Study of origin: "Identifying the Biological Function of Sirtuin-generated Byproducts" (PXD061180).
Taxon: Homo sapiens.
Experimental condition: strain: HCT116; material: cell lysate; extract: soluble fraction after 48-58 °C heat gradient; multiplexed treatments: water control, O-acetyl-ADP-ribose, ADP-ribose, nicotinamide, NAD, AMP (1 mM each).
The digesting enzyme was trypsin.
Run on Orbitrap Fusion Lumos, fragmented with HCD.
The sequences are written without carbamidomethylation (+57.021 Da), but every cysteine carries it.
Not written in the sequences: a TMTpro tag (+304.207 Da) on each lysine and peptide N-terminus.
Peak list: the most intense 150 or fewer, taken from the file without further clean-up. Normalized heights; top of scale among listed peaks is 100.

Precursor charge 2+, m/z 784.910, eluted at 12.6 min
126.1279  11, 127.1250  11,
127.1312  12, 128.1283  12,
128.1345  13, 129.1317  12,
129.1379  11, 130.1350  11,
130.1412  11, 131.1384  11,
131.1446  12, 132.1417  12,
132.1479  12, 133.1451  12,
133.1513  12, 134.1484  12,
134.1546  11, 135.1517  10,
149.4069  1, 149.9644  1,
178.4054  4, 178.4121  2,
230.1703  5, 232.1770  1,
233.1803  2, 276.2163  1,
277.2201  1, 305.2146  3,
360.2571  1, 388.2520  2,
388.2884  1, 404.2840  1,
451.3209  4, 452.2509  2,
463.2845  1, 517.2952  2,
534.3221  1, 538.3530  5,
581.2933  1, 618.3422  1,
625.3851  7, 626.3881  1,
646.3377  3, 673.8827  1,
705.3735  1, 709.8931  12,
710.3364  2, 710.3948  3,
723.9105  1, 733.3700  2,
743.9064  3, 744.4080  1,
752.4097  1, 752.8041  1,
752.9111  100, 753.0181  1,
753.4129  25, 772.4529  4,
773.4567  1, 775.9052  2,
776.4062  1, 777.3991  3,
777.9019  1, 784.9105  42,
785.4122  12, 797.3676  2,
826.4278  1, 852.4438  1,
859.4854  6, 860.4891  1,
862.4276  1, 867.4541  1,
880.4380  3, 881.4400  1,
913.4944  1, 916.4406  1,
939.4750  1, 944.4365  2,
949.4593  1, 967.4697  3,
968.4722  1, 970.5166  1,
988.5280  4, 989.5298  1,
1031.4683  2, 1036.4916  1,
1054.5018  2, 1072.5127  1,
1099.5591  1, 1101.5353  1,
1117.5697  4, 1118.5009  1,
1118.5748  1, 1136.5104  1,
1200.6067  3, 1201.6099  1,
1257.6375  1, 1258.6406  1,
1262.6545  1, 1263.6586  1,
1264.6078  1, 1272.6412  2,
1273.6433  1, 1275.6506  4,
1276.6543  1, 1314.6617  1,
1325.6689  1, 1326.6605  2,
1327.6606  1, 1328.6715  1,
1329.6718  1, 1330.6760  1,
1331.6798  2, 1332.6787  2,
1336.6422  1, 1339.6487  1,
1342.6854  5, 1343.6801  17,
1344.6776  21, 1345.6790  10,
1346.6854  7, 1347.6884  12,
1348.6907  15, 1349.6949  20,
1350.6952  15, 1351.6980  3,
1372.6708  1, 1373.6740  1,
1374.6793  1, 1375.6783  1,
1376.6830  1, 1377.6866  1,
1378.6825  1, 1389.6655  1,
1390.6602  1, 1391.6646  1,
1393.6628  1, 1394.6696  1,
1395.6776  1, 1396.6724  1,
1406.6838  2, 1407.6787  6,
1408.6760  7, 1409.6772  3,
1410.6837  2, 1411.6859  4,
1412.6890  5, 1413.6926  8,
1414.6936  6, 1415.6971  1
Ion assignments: y(1) 451.32 | y(2) 538.35 | y(3) 625.39 | y(4) 772.45 | y(5) 859.49 | y(6) 988.53 | y(7) 1117.57 | b(1) 452.25 | b(2) 581.29 | b(3) 710.34 | b(4) 797.37 | b(5) 944.44 | b(6) 1031.47 | b(7) 1118.50 | y(6)-H2O 970.52 | y(7)-H2O 1099.56 | b(2)-CH4SO 517.30 | b(3)-CH4SO 646.34 | b(4)-CH4SO 733.37 | b(5)-CH4SO 880.44 | b(6)-CH4SO 967.47 | b(7)-CH4SO 1054.50 | a(5) 916.44 | precursor-CH4SO(2+) 752.91 | precursor-H2O(2+) 775.91 | precursor(2+) 784.91 | tag ion 305.21 | tag reporter 126.13 | tag reporter 127.13 | tag reporter 127.13 | tag reporter 128.13 | tag reporter 128.13 | tag reporter 129.13 | tag reporter 129.14 | tag reporter 130.14 | tag reporter 130.14 | tag reporter 131.14 | tag reporter 131.14 | tag reporter 132.14 | tag reporter 132.15 | tag reporter 133.15 | tag reporter 133.15 | tag reporter 134.15 | tag reporter 134.15 | tag reporter 135.15 | y(3)+i 626.39 | precursor-CH4SO(2+)+i 753.41 | y(4)+i 773.46 | precursor-H2O(2+)+i 776.41 | precursor(2+)+i 785.41 | y(5)+i 860.49 | b(5)-CH4SO+i 881.44 | b(6)-CH4SO+i 968.47 | y(6)+i 989.53 | y(7)+i 1118.57
Best match: M(ox)EESFSSK - 90%
PTMs: oxidation on M1
Elemental formula: C55[13C]14H111N11[15N]4O23S
Share of listed intensity explained: 63%
Bond coverage: 7 of 7
Protein match: Lamina-associated polypeptide 2, isoforms beta/gamma (TMPO, P42167)
Position in protein: 382-389